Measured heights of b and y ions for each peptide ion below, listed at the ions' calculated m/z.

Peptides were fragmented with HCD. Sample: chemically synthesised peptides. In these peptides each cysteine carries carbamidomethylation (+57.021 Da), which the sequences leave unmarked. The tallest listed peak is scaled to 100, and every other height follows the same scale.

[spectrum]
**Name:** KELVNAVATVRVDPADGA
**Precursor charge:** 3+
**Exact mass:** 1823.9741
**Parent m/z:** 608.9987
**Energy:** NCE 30
mz	norm. int.	label
147.0764	80	y2
258.1448	11	b2
262.1034	25	y3
328.1923	18	b6++
371.2289	14	b3
377.7265	6	b7++
413.2451	8	b8++
430.1932	22	y5
470.2973	14	b4
513.3031	20	b10++
584.3402	20	b5
591.3537	20	b11++
640.8879	9	b12++
655.3774	74	b6
678.3493	6	y14++
698.4014	100	b13++
746.9277	12	b14++
754.4457	25	b7
782.4463	52	b15++
784.4255	9	y16++
825.4828	9	b8
839.9598	71	b16++
848.9468	14	y17++
868.4705	28	b17++
1025.5990	11	b10

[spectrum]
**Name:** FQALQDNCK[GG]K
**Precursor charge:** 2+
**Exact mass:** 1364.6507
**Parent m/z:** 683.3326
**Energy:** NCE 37
mz	norm. int.	label
147.1128	7	y1
276.1343	100	b2
347.1714	49	b3
389.2507	29	y2
549.2814	21	y3
663.3243	23	y4
778.3512	36	y5
906.4098	22	y6
1019.4938	25	y7
1090.5310	37	y8

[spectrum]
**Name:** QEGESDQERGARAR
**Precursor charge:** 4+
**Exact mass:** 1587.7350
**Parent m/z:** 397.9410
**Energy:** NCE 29
mz	norm. int.	label
175.1190	2	y1
229.4771	5	y6+++
258.1085	2	b2
265.6615	5	y5++
272.4913	2	y7+++
315.1775	66	y8+++
343.7121	8	y6++
353.5198	15	y9+++
382.5305	72	y10+++
408.2334	1	y7++
425.5447	12	y11+++
444.5519	100	y12+++
472.2627	7	y8++
487.5661	5	y13+++
529.7761	5	y9++
573.2921	18	y10++
637.8134	1	y11++

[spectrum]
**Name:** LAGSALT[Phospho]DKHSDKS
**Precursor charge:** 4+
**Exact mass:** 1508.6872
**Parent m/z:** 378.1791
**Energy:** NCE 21
mz	norm. int.	label
185.1284	70	b2
234.1448	16	y2
272.7997	13	y7+++
287.1350	24	y5++
351.1825	45	y6++
394.5114	15	y10+++
400.2191	28	b5
423.5221	52	y11+++
442.5293	100	y12+++
466.2083	66	y13+++
555.7450	39	y9++
573.2627	14	y5
591.2635	51	y10++
634.7795	54	y11++
663.2903	65	y12++

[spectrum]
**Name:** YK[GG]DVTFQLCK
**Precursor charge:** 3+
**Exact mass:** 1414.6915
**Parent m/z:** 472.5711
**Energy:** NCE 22
mz	norm. int.	label
136.0744	7	immonium Y
147.1128	10	y1
261.1214	1	b3++
274.6467	9	y4++
307.1435	20	y2
310.6556	3	b4++
348.1809	44	y5++
361.1794	22	b5++
398.7047	7	y6++
406.2085	5	b2
420.2275	68	y3
434.7136	6	b6++
498.7429	5	b7++
521.2354	7	b3
548.2861	100	y4
620.3038	45	b4
626.8214	3	y9++
695.3545	80	y5
721.3515	81	b5
796.4022	17	y6
868.4199	21	b6
996.4785	6	b7

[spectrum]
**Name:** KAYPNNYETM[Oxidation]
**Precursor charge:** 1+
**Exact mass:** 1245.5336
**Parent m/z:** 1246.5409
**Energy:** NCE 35
mz	norm. int.	label
166.0532	12	y1
200.1394	3	b2
267.1009	40	y2
363.2027	43	b3
396.1435	6	y3
460.2554	6	b4
559.2068	11	y4
574.2984	34	b5
673.2498	7	y5
688.3413	40	b6
787.2927	3	y6
851.4046	59	b7
884.3455	100	y7
980.4472	50	b8
1047.4088	25	y8
1081.4949	24	b9

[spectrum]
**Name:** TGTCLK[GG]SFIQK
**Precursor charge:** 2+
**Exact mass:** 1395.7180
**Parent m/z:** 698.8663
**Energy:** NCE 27
mz	norm. int.	label
147.1128	54	y1
159.0764	17	b2
260.1241	14	b3
275.1714	42	y2
388.2554	13	y3
420.1548	18	b4
505.2422	10	b8++
533.2388	12	b5
535.3239	21	y4
569.3079	42	y8++
619.8317	54	y9++
622.3559	95	y5
648.3425	24	y10++
775.3767	39	b6
864.4938	100	y6
977.5778	74	y7
1009.4771	18	b8
1122.5612	27	b9
1137.6085	44	y8
1250.6198	21	b10

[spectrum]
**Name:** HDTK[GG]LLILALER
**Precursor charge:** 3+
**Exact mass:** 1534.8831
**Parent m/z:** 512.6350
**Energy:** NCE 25
mz	norm. int.	label
175.1190	5	y1
253.0931	3	b2
298.6430	2	b4++
301.1870	8	y5++
304.1616	6	y2
355.1850	14	b5++
357.7291	5	y6++
411.7271	42	b6++
417.2456	20	y3
468.2691	43	b7++
488.2827	69	y4
524.8111	15	b8++
560.3297	4	b9++
596.2787	7	b4
601.3668	100	y5
709.3628	16	b5
714.4509	53	y6
822.4468	31	b6
827.5349	12	y7
935.5309	15	b7

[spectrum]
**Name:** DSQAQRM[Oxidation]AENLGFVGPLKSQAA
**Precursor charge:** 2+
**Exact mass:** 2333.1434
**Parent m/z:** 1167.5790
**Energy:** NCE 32
mz	norm. int.	label
402.1619	9	b4
504.2776	84	y5
630.7855	15	b11++
659.2962	23	b12++
686.3217	24	b6
714.4145	42	y7
732.8304	15	b13++
771.4359	100	y8
810.8754	10	b15++
870.5043	32	y9
904.3942	7	b8
1023.5073	30	b19++
1033.4368	14	b9
1074.5942	26	y11
1087.5366	33	b20++
1110.0656	27	y21++
1123.0552	14	b21++
1187.6783	11	y12
1260.5637	10	b11
1301.7212	13	y13
1317.5852	10	b12
1464.6536	9	b13
1563.7220	11	b14

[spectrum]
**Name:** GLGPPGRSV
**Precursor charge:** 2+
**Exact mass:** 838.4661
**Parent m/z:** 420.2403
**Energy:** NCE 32
mz	norm. int.	label
171.1128	9	b2
228.1343	3	b3
258.1505	5	y5++
306.6768	19	y6++
335.1876	1	y7++
361.7008	5	b8++
418.2408	7	y4
515.2936	100	y5
612.3464	16	y6
669.3679	39	y7